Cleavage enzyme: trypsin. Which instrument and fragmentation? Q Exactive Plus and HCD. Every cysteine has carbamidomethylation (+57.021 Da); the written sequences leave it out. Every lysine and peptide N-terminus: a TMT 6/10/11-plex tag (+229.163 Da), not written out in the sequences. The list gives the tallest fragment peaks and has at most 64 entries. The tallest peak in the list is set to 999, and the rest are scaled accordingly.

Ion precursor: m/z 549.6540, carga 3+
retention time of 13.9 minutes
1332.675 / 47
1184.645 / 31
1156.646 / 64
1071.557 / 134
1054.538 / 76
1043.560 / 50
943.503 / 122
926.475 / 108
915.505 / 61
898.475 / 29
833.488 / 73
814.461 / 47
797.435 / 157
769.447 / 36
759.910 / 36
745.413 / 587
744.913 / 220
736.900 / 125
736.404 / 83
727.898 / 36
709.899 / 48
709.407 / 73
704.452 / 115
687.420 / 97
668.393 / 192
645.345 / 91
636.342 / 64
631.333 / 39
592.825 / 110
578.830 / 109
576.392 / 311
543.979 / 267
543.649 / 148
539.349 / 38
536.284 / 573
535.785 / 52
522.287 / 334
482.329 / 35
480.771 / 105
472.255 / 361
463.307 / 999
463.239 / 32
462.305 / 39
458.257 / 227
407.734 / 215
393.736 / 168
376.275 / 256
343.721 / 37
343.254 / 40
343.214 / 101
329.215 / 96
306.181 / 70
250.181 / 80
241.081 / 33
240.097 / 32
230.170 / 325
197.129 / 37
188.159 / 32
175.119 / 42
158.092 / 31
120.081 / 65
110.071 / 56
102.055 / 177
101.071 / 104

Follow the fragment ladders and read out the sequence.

Precursor at m/z 549.6540 and 3+, hence neutral mass 1645.940 Da.

y-ion series, C-terminus onward, starting at 19.018 (water plus a proton):
y1 376.275: +357.257 = K(+229.16)
y2 463.307: +87.032 = S
y3 576.392: +113.085 = L/I
y4 704.452: +128.060 = Q
y5 833.488: +129.036 = E
Difference between MH+ and the last y ion: 813.46 = a gap, not read here

b ladder (N-terminus first), start = proton (1.007):
b1 343.254: +342.247 = L/I with the terminal +229.16
b? 814.461: +471.207 = a gap, not read here
b? 943.503: +129.042 = E
b? 1071.557: +128.054 = Q
b? 1184.645: +113.088 = L/I
Subtracting water and the last b ion from MH+: 444.29 = a gap that may be K(+229.16) + S (this step gives no order)

Sequence with mass gaps: L<gap 471.207>EQLSK. Mass does not tell L from I, so L stands for either.

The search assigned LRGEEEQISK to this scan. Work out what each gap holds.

RGEE weighs 471.208, for the gap of 471.207.
The whole peptide comes to 1645.940 Da, against 1645.940 measured.

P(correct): 99%
Peak assignments: 463.307 y(2); 536.284 b(7)++; 472.255 b(6)++; 230.170 cleaved tag; 576.392 y(3); 543.979 prec-NH3+++; 376.275 y(1); 407.734 b(5)++; 668.393 b(4)-NH3; 102.055 imm. E; 797.435 b(5)-NH3; 543.649 prec-H2O+++; 1071.557 b(7); 943.503 b(6); 704.452 y(4); 592.825 b(8)++; 926.475 b(6)-NH3; 101.071 imm. Q; 343.214 b(4)++; 687.420 y(4)-NH3; 250.181 b(2)++; 1054.538 b(7)-NH3; 833.488 y(5); 1156.646 a(8); 636.342 b(9)++; 915.505 a(6); 1043.560 a(7); 814.461 b(5); 343.254 b(1); 539.349 b(3)-NH3; 343.721 y(4)-H2O++; 482.329 b(2)-NH3; 1184.645 b(8)